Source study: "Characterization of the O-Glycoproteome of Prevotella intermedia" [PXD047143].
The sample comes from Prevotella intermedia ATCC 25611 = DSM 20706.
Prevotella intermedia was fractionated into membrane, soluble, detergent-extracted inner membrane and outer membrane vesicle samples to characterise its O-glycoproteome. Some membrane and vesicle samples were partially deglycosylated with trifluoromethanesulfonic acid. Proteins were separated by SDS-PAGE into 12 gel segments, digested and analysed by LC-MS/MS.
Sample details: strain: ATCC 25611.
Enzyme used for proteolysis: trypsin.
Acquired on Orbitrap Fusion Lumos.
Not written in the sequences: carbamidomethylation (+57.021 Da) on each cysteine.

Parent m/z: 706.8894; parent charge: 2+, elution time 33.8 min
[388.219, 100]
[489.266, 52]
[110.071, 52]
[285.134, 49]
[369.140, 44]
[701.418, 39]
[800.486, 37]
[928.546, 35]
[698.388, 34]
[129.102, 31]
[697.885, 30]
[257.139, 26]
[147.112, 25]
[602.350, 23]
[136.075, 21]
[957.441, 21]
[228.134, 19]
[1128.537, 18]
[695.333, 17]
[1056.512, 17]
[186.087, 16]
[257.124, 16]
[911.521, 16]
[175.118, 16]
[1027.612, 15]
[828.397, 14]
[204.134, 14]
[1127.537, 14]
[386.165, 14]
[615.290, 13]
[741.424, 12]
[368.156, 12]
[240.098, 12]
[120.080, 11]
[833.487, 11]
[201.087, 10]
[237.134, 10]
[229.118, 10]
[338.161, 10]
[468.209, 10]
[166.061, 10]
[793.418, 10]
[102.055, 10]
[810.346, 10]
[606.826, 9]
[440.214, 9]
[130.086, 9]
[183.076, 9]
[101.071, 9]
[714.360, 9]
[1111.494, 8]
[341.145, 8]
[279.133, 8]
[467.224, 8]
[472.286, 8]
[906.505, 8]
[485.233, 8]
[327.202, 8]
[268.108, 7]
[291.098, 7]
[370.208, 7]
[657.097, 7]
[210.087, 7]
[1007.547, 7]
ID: QGAEVQVVITPSGK
Match probability: 99%
Chemical formula: C61H105N17O21; Error: -2.0 ppm; Bonds covered: 11 of 13; Organism: Prevotella intermedia; Residues the ladder does not order: Q1-G2, P11-S12
Peak annotations: 147.11: y1 +K, 204.13: y2 +G, 388.22: y4 +PS, 489.27: y5 +T, 602.35: y6 +I, 701.42: y7 +V, 800.49: y8 +V, 928.55: y9 +Q, 1027.61: y10 +V, 186.09: b2 +QG, 257.12: b3 +A, 386.17: b4 +E, 485.23: b5 +V, 129.10: y1-H2O, 130.09: y1-NH3, 370.21: y4-H2O, 911.52: y9-NH3, 240.10: b3-NH3, 368.16: b4-H2O, 369.14: b4-NH3, 467.22: b5-H2O, 468.21: b5-NH3, 695.33: b7-NH3, 793.42: b8-H2O, 906.51: b9-H2O, 1007.55: b10-H2O, 101.07: a1, 697.89: precursor-H2O++, 183.08: int. AE-H2O, 201.09: int. AE, 228.13: int. VQ, 229.12: int. EV, 327.20: int. VQV, 102.06: imm. E, 698.39: precursor-H2O++ iso1